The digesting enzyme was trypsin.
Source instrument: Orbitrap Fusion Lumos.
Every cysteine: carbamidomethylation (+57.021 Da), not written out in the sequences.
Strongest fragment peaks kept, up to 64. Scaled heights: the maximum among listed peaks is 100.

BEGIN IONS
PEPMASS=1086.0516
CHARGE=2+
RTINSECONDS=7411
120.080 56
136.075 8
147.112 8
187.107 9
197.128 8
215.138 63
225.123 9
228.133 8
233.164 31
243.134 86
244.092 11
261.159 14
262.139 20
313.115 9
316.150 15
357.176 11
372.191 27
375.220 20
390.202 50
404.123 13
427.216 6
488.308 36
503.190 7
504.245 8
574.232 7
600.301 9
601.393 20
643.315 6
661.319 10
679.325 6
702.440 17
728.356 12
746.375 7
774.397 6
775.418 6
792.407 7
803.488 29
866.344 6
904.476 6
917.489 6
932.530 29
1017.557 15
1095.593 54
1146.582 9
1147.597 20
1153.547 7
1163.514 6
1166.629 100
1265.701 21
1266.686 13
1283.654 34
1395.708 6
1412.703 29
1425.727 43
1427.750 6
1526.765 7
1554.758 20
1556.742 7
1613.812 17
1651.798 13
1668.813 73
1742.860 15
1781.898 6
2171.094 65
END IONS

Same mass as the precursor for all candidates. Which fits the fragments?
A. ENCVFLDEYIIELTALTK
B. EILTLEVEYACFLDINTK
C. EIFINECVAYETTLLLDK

It's C: EIFINECVAYETTLLLDK.

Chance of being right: 99%
Matched peaks:
mz,ion
147.112,y1
262.139,y2
375.220,y3
488.308,y4
601.393,y5
702.440,y6
803.488,y7
932.530,y8
1095.593,y9
1166.629,y10
1265.701,y11
1425.727,y12
1554.758,y13
1668.813,y14
1781.898,y15
243.134,b2
390.202,b3
746.375,b6
1651.798,y14-NH3
225.123,b2-H2O
372.191,b3-H2O
600.301,b5-NH3
728.356,b6-H2O
215.138,a2
2171.094,precursor
228.133,int(IN)
233.164,int(IF-CO)
244.092,int(NE)
261.159,int(IF)
357.176,int(INE)
404.123,int(NEC)
503.190,int(NECV)
504.245,int(FINE)
120.080,Imm-F
136.075,Imm-Y